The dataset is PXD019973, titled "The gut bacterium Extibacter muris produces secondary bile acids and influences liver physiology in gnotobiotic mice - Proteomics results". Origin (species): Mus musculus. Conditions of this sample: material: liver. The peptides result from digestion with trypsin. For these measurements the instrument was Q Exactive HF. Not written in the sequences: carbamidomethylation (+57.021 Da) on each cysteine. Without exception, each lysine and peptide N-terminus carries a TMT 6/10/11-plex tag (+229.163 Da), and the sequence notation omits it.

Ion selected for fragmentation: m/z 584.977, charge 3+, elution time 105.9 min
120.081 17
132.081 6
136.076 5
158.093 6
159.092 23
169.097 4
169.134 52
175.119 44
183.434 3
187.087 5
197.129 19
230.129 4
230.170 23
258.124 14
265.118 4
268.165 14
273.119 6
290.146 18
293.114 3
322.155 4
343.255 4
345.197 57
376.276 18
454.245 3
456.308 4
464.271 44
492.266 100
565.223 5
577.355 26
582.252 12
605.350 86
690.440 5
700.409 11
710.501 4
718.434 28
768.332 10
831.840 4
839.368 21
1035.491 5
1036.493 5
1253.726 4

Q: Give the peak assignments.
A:
y1	175.119
y2	290.146
y4	582.252
y5	768.332
y6	839.368
y8	1035.491
b1	345.197
b2	492.266
b3	605.350
b4	718.434
y1-NH3	158.093
y2-NH3	273.119
y4-NH3	565.223
a2	464.271
a3	577.355
a4	690.440
PV-CO internal	169.134
PV internal	197.129
AW-CO internal	230.129
AW internal	258.124
YE-CO internal	265.118
PVA internal	268.165
YE internal	293.114
PVAW internal	454.245
F immonium	120.081
Y immonium	136.076
W immonium	159.092
cleaved tag	230.170
y8 iso1	1036.493

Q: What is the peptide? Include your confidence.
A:
#1 DFLIPVAWYEDR (confidence 0.99)